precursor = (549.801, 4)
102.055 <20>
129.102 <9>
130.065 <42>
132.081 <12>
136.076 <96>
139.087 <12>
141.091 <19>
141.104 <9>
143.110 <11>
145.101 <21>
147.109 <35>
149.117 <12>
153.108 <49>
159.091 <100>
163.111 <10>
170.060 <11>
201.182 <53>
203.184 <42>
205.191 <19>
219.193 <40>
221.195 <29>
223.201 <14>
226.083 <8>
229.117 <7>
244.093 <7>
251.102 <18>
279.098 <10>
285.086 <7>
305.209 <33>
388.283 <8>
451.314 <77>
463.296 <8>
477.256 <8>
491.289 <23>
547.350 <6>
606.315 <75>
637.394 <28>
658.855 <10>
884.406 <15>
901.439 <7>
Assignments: 451.314 is y1 +K(itraq8); 637.394 is y2 +W; 491.289 is b1 +(itraq8)-W; 606.315 is b2 +D; 884.406 is b4 +YD; 658.855 is b5++ +K(itraq8); 463.296 is a1; 226.083 is NE-H2O internal; 244.093 is NE internal; 251.102 is DY-CO internal; 279.098 is DY internal; 547.350 is K(itraq8)N internal; 102.055 is E immonium; 136.076 is Y immonium; 159.091 is W immonium; 305.209 is tag ion
Best match: (itraq8)-WDYDK(itraq8)NEWK(itraq8)
Reliability: 99%
PTMs: an iTRAQ 8-plex tag on the N-terminus, an iTRAQ 8-plex tag on K5 and an iTRAQ 8-plex tag on K9 | Calculated mass: 2195.1779 Da | Bonds covered: 6 of 8 | Stretches of unproven order: Y3-D4, N6-E7

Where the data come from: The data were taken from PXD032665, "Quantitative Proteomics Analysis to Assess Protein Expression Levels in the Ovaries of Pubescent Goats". The sample analysed here came from Capra hircus. Digested with trypsin. Instrument of acquisition: Q Exactive HF.